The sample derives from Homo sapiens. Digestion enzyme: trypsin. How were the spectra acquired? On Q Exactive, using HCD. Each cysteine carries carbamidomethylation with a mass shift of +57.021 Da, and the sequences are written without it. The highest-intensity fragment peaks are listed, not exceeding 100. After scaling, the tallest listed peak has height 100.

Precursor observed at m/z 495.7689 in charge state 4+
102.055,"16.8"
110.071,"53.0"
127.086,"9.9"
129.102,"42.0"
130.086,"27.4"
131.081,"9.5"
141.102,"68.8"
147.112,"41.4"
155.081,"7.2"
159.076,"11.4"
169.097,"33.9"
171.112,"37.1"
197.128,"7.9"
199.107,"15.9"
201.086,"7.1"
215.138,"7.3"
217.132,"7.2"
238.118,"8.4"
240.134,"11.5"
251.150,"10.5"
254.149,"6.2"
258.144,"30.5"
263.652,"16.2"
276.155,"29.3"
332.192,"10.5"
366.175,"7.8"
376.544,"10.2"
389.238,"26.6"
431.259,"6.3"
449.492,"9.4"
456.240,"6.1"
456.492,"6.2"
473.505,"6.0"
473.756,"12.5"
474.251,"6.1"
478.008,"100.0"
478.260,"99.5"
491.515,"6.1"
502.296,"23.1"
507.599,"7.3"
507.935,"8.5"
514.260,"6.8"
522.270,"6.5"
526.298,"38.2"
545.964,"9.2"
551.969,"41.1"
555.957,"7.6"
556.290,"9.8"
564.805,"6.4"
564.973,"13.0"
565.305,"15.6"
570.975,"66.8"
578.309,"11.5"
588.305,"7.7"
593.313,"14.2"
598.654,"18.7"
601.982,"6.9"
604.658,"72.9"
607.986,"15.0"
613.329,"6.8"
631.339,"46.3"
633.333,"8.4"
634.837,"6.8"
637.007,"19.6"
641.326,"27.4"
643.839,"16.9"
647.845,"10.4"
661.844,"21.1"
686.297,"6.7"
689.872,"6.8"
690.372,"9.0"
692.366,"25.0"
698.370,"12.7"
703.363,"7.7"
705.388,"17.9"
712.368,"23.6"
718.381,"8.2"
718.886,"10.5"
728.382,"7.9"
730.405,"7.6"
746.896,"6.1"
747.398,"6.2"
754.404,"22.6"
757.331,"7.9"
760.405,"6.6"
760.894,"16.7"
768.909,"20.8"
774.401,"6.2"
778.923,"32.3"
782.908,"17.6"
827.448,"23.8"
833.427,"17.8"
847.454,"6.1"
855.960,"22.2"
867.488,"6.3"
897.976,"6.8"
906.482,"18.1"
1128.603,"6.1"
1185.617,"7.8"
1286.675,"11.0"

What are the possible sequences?
APTGPFKREELLDHLEK
Confidence in the match: 99%

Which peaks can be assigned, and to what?
102.055: immonium E, 110.071: immonium H, 127.086: int. GP-28, 129.102: y1-18, 130.086: y1-17, 131.081: int. TG-28, 141.102: a2, 147.112: y1, 155.081: int. GP, 159.076: int. TG, 169.097: b2, 171.112: int. PT-28, 199.107: int. PT, 251.150: int. HL, 258.144: y2-18, 263.652: y4^2, 276.155: y2, 366.175: int. LDH, 389.238: y3, 478.008: y16^4, 478.260: y16^4 M+1, 491.515: precursor-17^4, 526.298: y4, 551.969: y13^3, 570.975: y14^3, 604.658: y15^3, 637.007: y16^3, 641.326: y5, 705.388: y11^2, 754.404: y6, 778.923: y12^2, 827.448: y13^2, 847.454: y14-17^2, 855.960: y14^2, 867.488: y7, 897.976: y15-17^2, 906.482: y15^2
Likely co-fragmented peptide: LQDAEEAVEAVNAK, charge 3, m/z 496.25; its peaks: 332.192: y3, 431.259: y4, 502.296: y5, 631.339: y6, 686.297: b6, 730.405: y7, 757.331: b7